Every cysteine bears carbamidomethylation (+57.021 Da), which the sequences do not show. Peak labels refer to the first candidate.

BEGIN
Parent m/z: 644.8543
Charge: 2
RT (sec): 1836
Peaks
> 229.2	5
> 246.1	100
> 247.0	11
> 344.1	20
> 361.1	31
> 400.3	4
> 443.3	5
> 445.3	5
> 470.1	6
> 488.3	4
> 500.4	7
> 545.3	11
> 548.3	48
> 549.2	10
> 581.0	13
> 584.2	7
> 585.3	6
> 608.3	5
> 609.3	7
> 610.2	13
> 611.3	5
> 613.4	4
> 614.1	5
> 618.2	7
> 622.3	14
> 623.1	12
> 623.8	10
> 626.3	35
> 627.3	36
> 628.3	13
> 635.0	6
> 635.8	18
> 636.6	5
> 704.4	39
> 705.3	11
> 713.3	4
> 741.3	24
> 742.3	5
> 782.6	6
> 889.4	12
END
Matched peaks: no ion series assigned
Best hit: unknown

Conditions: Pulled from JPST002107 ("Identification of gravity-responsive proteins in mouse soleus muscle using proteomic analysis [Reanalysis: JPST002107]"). The sample is from Mus musculus. Digestion: trypsin. Instrument: LTQ Orbitrap Elite, CID. Fragment tolerance: 0.5 m/z.